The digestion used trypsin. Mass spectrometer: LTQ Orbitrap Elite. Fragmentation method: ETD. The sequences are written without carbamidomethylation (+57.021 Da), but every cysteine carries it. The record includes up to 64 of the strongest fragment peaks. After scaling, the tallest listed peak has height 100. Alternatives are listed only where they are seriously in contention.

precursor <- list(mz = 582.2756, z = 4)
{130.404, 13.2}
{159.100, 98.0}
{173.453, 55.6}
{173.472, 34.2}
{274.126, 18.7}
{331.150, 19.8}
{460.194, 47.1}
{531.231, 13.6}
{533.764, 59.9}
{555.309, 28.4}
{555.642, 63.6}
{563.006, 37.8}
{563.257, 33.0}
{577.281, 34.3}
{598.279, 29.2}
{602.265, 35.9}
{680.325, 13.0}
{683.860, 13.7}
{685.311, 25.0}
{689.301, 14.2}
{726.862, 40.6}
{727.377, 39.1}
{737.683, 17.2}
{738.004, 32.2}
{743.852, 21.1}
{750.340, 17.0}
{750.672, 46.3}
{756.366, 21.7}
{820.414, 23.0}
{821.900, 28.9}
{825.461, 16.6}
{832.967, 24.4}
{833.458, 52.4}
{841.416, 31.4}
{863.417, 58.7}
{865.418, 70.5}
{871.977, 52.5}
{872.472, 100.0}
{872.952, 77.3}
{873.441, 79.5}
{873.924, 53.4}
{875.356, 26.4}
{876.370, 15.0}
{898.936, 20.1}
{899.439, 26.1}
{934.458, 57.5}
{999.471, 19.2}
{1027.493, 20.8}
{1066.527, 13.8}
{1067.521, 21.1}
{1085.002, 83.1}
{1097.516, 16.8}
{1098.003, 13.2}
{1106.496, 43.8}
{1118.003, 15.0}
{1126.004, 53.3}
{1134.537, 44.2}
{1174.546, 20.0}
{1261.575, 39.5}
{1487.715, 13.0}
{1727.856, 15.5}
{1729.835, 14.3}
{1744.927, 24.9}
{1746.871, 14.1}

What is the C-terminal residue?
That is arginine (R).

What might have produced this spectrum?
- VSPCHSRQPSVISDASAAEGDR, 0.99

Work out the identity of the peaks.
159.100 is z1, 274.126 is z2, 331.150 is z3, 460.194 is z4, 531.231 is z5, 533.764 is c9^2+, 577.281 is c10^2+, 598.279 is c5, 602.265 is z6, 685.311 is c6, 689.301 is z7, 726.862 is c13^2+, 737.683 is z21^3+, 743.852 is z15^2+, 821.900 is z16^2+, 841.416 is c7, 863.417 is c16^2+, 865.418 is z17^2+, 875.356 is z9, 876.370 is z9+H, 898.936 is c17^2+, 899.439 is c17^2+ M+1, 934.458 is c18^2+, 1027.493 is c20^2+, 1066.527 is c9, 1085.002 is c21^2+, 1174.546 is z12, 1261.575 is z13, 1729.835 is z17

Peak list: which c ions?
c5, c6, c7, c9, c10, c13, c16, c17, c18, c20 and c21.

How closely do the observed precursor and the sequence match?
The m/z should be 582.2765 in theory, so the error is -1.5 ppm.